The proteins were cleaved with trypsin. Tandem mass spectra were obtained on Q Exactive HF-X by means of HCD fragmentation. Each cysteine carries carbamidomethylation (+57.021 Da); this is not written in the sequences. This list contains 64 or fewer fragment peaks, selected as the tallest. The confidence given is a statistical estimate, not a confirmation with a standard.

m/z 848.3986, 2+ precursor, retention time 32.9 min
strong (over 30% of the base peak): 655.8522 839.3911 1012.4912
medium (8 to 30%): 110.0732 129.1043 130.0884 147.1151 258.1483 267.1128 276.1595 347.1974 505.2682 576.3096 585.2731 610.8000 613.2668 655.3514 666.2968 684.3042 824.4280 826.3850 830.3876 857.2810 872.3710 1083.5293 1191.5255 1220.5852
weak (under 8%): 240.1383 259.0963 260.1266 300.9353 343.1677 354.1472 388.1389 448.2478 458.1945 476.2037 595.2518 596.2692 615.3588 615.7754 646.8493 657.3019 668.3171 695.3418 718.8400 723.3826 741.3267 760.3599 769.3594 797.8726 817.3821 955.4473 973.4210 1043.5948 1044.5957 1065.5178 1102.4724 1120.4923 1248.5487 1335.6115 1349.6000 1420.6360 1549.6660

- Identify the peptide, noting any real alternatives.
  TGTTDHAGMTFAGTAEK
Estimated confidence: 0.99

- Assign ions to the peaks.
  839.3911 (p-H2O^2+) | 1012.4912 (y10) | 1083.5293 (y11) | 684.3042 (b7) | 613.2668 (b6) | 147.1151 (y1) | 610.8000 (y12^2+) | 347.1974 (y3) | 505.2682 (y5) | 276.1595 (y2) | 129.1043 (y1-H2O) | 666.2968 (b7-H2O) | 1220.5852 (y12) | 576.3096 (y6) | 824.4280 (y8) | 258.1483 (y2-H2O) | 110.0732 (imm(H)) | 872.3710 (b9) | 1191.5255 (b12) | 130.0884 (y1-NH3) | 585.2731 (a6) | 723.3826 (y7) | 769.3594 (y15^2+) | 718.8400 (y14^2+) | 476.2037 (b5) | 1549.6660 (b16) | 595.2518 (b6-H2O) | 596.2692 (b12^2+) | 668.3171 (y13^2+) | 741.3267 (b8) | 797.8726 (y16^2+) | 448.2478 (y4) | 458.1945 (b5-H2O) | 1120.4923 (b11) | 1420.6360 (b15) | 973.4210 (b10) | 1349.6000 (b14) | 260.1266 (b3) | 1335.6115 (y13) | 343.1677 (b4-H2O) | 1248.5487 (b13) | 615.7754 (b13-H2O^2+) | 760.3599 (y15-H2O^2+) | 354.1472 (internal TDH) | 1065.5178 (y11-H2O) | 1102.4724 (b11-H2O)